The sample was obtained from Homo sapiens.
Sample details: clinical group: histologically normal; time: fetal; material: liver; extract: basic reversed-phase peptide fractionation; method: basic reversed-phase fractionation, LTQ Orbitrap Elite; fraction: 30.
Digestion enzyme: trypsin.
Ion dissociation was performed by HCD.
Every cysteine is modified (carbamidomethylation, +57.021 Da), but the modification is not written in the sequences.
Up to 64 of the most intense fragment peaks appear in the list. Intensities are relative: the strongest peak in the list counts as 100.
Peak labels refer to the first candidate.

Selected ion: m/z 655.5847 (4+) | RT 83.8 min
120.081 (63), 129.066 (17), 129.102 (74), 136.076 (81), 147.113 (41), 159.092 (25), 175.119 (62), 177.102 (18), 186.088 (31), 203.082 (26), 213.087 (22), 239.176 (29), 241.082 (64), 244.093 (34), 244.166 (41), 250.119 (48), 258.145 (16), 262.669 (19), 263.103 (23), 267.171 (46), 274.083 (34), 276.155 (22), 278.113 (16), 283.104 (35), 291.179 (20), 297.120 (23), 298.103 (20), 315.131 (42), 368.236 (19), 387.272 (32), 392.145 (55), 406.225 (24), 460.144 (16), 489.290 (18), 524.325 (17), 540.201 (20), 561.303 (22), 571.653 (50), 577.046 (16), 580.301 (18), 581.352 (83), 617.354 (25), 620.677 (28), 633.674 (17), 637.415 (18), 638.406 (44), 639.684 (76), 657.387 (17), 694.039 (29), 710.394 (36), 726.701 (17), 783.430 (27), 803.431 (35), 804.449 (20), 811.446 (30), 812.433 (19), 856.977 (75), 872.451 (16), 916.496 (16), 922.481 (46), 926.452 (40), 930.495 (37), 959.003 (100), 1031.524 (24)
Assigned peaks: y5 (581.352) | imm Y (136.076) | y16^3 (639.684) | y14^2 (856.977) | b2 (241.082) | imm F (120.081) | y1 (175.119) | y14^3 (571.653) | internal NY-CO (250.119) | internal EGQ (315.131) | y6 (710.394) | y3 (387.272) | internal GQ (186.088) | y7 (811.446) | y17^3 (694.039) | y15^3 (620.677) | y7^2 (406.225) | internal EGQ-H2O (297.120) | a2 (213.087) | b5 (540.201) | b3 (298.103) | y5^2 (291.179) | y4^2 (262.669) | y4 (524.325) | internal EK (258.145) | internal NY (278.113)
First choice: (pyro)-QEGQNYGFFLRIEKDTEGHLVR (confidence 0.90)
Mods: cyclisation to pyroglutamate on the N-terminus; Theoretical neutral mass: 2618.2877 Da; Precursor mass error: +8.4 ppm; Neutral mass: 2618.310 Da